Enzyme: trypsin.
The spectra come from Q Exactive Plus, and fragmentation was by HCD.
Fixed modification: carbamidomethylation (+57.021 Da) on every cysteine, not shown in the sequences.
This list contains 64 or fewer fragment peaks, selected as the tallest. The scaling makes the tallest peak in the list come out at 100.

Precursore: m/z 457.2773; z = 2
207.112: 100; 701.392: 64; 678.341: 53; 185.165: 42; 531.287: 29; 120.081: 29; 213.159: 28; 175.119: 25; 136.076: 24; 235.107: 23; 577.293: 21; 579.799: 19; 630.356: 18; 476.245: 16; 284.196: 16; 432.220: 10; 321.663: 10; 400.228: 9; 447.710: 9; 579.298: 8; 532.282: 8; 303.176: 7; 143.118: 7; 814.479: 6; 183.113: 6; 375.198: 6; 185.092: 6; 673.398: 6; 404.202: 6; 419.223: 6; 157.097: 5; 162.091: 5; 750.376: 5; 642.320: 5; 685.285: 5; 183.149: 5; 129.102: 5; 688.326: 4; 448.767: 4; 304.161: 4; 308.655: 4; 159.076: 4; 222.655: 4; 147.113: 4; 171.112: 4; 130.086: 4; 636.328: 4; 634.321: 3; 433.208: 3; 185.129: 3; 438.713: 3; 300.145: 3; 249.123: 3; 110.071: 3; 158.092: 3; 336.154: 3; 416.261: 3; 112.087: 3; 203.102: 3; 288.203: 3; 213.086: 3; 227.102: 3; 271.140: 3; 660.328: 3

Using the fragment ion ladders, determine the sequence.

For the precursor at m/z 457.2773 in charge state 2+, the neutral mass is 912.540 Da.

y ions, from the C-terminus, starting at water plus a proton (19.018):
y1 175.119: +156.101 = R
y(n) 303.176: +128.057 = possibly Q, or A + G (order not shown)
y(n) 432.220: +129.044 = E
y(n) 531.287: +99.067 = V
y(n) 630.356: +99.069 = V
y(n) 701.392: +71.036 = A
y(n) 814.479: +113.087 = L/I
End of the y ladder to MH+: 99.07 = V

Here is the b series, read from the N-terminus and starting from a proton (1.007):
b2 213.159: +212.152 = possibly L/I + V (order not shown)
b3 284.196: +71.037 = A

These steps get as far as VLAVVE<gap 128.057>R, leaving the gaps open. L stands for leucine or isoleucine, which have the same mass.

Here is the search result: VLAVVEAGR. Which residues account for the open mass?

128.057 = AG (calculated 128.059)
The peptide's calculated mass is 912.539 Da.

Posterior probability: 0.99
Peaks accounted for:
175.12,y1 +R
303.18,y3 +AG
432.22,y4 +E
531.29,y5 +V
630.36,y6 +V
701.39,y7 +A
814.48,y8 +L
213.16,b2 +VL
284.20,b3 +A
158.09,y1-17
185.17,a2
448.77,parent-17(2+)
112.09,imm(R-17)